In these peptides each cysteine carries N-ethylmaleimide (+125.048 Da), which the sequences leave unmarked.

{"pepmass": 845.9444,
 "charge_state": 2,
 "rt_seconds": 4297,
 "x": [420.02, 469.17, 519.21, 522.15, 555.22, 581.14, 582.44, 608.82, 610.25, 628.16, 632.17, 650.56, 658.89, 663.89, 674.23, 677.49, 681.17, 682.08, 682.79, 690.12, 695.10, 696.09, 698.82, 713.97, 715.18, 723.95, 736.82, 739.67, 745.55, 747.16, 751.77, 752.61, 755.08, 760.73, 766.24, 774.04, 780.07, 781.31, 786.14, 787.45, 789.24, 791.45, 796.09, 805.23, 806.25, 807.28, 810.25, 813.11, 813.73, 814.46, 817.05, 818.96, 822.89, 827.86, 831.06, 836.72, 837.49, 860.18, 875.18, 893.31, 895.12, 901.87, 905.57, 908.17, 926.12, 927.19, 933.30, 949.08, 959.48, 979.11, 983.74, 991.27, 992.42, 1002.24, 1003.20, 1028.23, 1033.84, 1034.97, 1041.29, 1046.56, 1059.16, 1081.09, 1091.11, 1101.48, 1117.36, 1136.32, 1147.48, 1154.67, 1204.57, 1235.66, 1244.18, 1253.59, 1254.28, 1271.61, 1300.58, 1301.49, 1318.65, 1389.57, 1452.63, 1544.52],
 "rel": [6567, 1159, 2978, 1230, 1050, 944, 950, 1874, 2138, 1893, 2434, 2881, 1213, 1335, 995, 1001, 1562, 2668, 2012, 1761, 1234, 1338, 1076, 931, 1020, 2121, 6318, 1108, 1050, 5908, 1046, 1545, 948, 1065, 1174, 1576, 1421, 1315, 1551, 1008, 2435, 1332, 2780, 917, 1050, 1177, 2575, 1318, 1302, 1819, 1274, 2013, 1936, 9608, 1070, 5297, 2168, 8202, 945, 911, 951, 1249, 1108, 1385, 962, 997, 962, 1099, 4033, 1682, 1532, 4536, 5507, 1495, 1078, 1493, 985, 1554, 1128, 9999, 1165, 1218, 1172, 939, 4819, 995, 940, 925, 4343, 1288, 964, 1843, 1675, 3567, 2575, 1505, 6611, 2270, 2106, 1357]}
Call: VTTANSASVLDIVSADK
Assignment confidence: 99%
PTMs: none | Calculated mass: 1689.8785 Da | Error: -2.5 ppm | Matched intensity: 35% | Bonds covered: 11 of 16 | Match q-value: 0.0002 | Measured neutral mass: 1689.874 Da
Annotation: y4 420.02; y5 519.21; y6 632.17; y7 747.16; y8 860.18; y9 959.48; y10 1046.56; y11 1117.36; y12 1204.57; y13 1318.65; y14 1389.57; b13 1271.61; b5-H2O 469.17; b7-NH3 628.16; b8-NH3 715.18; b13-H2O 1253.59; precursor-H2O++ 836.72

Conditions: Peptides were produced with trypsin as the protease. The mass spectrometer used was Orbitrap Fusion Lumos, with CID as the fragmentation method. Fragment masses are of low resolution, good to about 0.5 m/z.